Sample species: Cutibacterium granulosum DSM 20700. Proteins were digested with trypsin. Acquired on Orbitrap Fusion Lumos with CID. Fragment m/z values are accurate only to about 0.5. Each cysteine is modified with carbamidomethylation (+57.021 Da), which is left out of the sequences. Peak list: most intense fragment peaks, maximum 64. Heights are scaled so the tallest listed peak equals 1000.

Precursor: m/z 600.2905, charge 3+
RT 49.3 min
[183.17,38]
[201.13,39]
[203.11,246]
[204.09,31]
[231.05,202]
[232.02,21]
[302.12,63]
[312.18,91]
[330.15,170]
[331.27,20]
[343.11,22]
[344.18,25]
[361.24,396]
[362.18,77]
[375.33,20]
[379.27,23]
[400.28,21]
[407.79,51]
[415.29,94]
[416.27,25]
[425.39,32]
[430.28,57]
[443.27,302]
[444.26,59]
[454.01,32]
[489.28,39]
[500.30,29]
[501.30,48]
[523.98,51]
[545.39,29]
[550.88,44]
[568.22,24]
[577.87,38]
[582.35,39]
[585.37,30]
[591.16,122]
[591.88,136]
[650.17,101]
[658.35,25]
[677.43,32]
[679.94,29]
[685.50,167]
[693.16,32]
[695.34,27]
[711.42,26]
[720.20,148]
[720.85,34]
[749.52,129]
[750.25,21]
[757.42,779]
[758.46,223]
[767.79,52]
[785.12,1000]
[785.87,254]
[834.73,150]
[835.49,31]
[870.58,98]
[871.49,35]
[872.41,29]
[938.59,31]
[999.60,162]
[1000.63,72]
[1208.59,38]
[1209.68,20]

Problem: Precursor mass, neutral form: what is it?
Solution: (m/z − 1.00728) × 3 = 1797.850 Da.

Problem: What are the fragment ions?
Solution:
203.11	a2
231.05	b2
302.12	b3
344.18	y2-NH3
361.24	y2
362.18	y2 M+1
407.79	y6^2
430.28	b4
501.30	b5
585.37	y9^2
650.17	y10^2
677.43	y5
685.50	y11^2
720.20	b13^2
749.52	y12^2
785.12	y13^2
834.73	y14^2
1209.68	b11

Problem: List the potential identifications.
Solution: MVAQAEEILHSNDWR, probability 99%

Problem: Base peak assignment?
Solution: m/z 785.12 is assigned as y13^2, that is, the last 13 residues (AQAEEILHSNDWR), charge 2+.

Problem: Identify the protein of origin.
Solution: DNA repair protein (L860_11755, A0A9X5LT05), residues 132 to 146; it is shared, with other genes numbering 2.

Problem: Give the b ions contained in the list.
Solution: b2, b3, b4, b5, b11 and b13.

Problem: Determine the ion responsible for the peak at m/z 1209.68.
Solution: Identity of m/z 1209.68: b11 - the first 11 residues (MVAQAEEILHS), charge 1+.